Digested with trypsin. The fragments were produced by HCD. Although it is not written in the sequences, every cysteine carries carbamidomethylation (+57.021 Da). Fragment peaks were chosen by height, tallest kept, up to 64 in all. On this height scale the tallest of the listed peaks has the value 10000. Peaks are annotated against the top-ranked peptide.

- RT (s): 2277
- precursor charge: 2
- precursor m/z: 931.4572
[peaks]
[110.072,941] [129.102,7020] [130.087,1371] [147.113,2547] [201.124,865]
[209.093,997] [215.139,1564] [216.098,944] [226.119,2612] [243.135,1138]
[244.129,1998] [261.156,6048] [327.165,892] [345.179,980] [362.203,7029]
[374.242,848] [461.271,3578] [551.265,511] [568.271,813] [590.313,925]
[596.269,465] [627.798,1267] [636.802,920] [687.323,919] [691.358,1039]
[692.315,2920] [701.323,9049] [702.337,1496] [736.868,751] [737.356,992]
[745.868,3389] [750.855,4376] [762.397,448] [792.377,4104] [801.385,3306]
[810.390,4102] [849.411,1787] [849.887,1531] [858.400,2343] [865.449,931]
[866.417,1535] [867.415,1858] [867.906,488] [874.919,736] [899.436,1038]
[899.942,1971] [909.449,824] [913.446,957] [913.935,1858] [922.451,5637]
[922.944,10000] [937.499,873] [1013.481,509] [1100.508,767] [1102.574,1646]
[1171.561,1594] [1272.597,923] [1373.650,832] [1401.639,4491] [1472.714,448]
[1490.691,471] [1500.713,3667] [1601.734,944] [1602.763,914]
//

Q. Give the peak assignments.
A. 147.113 -> y1 +K, 261.156 -> y2 +N, 362.203 -> y3 +T, 461.271 -> y4 +V, 590.313 -> y5 +E, 691.358 -> y6 +T, 762.397 -> y7 +A, 745.868 -> y13(2+), 810.390 -> y14(2+) +E, 874.919 -> y15(2+) +E, 243.135 -> b2 +LE, 596.269 -> b5 +ESH, 866.417 -> b7 +NR, 1013.481 -> b8 +F, 1100.508 -> b9 +S, 1171.561 -> b10 +A, 1272.597 -> b11 +T, 636.802 -> b11(2+), 1401.639 -> b12 +E, 701.323 -> b12(2+), 1500.713 -> b13 +V, 750.855 -> b13(2+), 1601.734 -> b14 +T, 801.385 -> b14(2+), 858.400 -> b15(2+) +N, 129.102 -> y1-H2O, 130.087 -> y1-NH3, 244.129 -> y2-NH3, 345.179 -> y3-NH3, 1472.714 -> y13-H2O, 736.868 -> y13-H2O(2+), 737.356 -> y13-NH3(2+), 1602.763 -> y14-NH3, 627.798 -> b11-H2O(2+), 692.315 -> b12-H2O(2+), 792.377 -> b14-H2O(2+), 849.411 -> b15-H2O(2+), 849.887 -> b15-NH3(2+), 215.139 -> a2, 568.271 -> a5, 1373.650 -> a12, 922.451 -> precursor-H2O(2+), 922.944 -> precursor-NH3(2+), 201.124 -> VT internal, 216.098 -> TN internal, 110.072 -> imm(H)

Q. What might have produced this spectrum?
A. LEESHNRFSATEVTNK
Estimated probability: 0.99

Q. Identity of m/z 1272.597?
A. Peak m/z 1272.597 -> b11: the first 11 residues (LEESHNRFSAT), charge 1+.

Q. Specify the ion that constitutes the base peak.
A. m/z 922.944 is identified as precursor-NH3(2+), representing the whole peptide after loss of ammonia.

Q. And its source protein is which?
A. Cell cycle and apoptosis regulator protein 2 (CCAR2, Q8N163), residues 840 to 855.